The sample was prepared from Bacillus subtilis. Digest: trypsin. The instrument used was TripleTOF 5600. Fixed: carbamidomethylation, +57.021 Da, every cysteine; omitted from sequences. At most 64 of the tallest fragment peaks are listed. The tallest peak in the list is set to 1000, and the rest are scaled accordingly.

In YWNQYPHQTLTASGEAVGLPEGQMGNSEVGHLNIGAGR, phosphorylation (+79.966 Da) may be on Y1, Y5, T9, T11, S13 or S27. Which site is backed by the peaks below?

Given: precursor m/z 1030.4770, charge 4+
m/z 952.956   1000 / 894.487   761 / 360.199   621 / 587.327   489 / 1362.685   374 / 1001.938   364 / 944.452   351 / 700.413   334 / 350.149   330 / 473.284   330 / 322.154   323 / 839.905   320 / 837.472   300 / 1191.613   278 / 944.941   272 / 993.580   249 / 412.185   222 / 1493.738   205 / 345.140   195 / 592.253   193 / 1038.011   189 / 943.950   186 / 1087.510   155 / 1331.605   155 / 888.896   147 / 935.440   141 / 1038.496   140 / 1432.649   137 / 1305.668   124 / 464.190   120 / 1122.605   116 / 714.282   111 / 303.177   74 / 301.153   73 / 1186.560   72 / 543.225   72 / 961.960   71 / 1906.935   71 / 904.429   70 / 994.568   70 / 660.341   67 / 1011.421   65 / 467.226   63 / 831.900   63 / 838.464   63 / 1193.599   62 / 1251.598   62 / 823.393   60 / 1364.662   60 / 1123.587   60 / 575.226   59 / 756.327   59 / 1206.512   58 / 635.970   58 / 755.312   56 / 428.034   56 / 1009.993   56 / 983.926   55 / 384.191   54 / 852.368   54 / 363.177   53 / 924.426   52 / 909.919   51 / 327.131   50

For b15^2 at 888.896, b16^2 at 924.426 and y19^2 at 1001.938, S27 gives a match and placement on S13 gives none. The signal assigned to b15^2 at 888.896, y19^2 at 1001.938 and b11 at 1432.649 is compatible with S27 and not with T11. Compatible with b15^2 at 888.896, y19^2 at 1001.938 and b10 at 1331.605: S27. Not compatible: T9. S27 is the site: YWNQYPHQTLTASGEAVGLPEGQMGNS(+79.97)EVGHLNIGAGR.

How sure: 0.99
Annotated peaks: {"952.956": "y19-H3PO4^2", "894.487": "y9", "360.199": "y4", "587.327": "y6", "1362.685": "y14-H3PO4", "1001.938": "y19^2", "700.413": "y7", "350.149": "b2", "473.284": "y5", "322.154": "a2", "839.905": "y17-H3PO4^2", "837.472": "y8", "1191.613": "y12-H3PO4", "412.185": "internal PEGQ", "1493.738": "y15-H3PO4", "345.140": "internal ASGE", "592.253": "b4", "1038.011": "y21-H3PO4^2", "1331.605": "b10", "888.896": "b15^2", "1432.649": "b11", "1305.668": "y13-H3PO4", "464.190": "b3", "1122.605": "y11", "303.177": "y3", "543.225": "internal PEGQM", "904.429": "y18-H3PO4^2", "575.226": "b4-NH3", "755.312": "b5", "852.368": "b6", "363.177": "internal PHQ", "924.426": "b16^2"}